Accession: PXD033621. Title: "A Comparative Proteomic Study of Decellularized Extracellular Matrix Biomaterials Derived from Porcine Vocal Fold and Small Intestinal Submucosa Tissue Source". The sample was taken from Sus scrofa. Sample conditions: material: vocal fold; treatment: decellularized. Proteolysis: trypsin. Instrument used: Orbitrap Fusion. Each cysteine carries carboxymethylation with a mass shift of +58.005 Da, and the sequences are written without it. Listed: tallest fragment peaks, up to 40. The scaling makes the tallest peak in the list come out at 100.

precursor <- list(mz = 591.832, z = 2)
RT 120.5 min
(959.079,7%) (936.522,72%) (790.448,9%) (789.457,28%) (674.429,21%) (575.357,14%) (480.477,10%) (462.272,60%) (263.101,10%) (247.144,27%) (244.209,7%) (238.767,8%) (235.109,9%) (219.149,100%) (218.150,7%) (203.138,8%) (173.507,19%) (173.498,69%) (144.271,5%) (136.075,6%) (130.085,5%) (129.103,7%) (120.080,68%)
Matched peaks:
219.149 → a2
936.522 → y8
120.080 → immonium F
462.272 → y4
789.457 → y7
247.144 → b2
674.429 → y6
575.357 → y5
129.103 → y1-H2O
218.150 → y2
130.085 → y1-NH3
Best candidate: FVFDVLPFAK
Confidence: 0.99
Modified residues: none | Elemental formula: C61H87N11O13 | Explained intensity: 71% | Cleavages seen: 6 of 9 | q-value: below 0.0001 | Order not fixed by the main ion series: F1-V2, P7-F8, A9-K10